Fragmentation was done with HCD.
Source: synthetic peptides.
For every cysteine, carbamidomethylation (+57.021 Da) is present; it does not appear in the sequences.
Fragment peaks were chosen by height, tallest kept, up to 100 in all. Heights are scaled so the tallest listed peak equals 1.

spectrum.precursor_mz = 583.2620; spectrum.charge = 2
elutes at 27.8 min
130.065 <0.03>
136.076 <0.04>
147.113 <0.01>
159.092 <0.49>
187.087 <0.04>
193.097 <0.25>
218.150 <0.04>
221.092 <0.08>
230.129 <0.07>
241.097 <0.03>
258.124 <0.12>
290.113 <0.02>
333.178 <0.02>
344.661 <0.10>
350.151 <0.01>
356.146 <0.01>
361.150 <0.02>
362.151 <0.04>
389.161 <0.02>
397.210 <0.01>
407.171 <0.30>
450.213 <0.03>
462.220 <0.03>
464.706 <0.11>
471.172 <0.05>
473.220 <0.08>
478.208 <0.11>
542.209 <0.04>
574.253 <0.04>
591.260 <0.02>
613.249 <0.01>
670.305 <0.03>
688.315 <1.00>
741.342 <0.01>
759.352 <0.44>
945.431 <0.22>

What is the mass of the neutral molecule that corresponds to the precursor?
Neutral mass = 2 × (m/z − 1.00728) = 1164.509 Da.

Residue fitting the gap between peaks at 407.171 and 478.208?
Observed difference: 71.037. Matching residue: alanine (A). Residue mass: 71.037.

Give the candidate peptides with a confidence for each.
GYWAPEEDAK
Estimated probability: 99%

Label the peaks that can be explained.
136.076 imm. Y, 147.113 y1, 159.092 imm. W, 193.097 a2, 218.150 y2, 221.092 b2, 230.129 internal-WA-CO, 258.124 internal-WA, 333.178 y3, 344.661 y6++, 350.151 internal-YW, 356.146 internal-PEE, 389.161 b3-H2O, 407.171 b3, 450.213 a4, 462.220 y4, 464.706 y8-NH3++, 471.172 internal-PEED, 473.220 y8++, 478.208 b4, 542.209 internal-PEEDA, 574.253 parent-H2O++, 591.260 y5, 670.305 y6-H2O, 688.315 y6, 741.342 y7-H2O, 759.352 y7, 945.431 y8

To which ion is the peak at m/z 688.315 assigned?
The peak at m/z 688.315 is assigned to y6, which represents the last 6 residues (PEEDAK), charge 1+.

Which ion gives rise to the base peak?
You are looking at y6 at m/z 688.315, which corresponds to the last 6 residues (PEEDAK), charge 1+.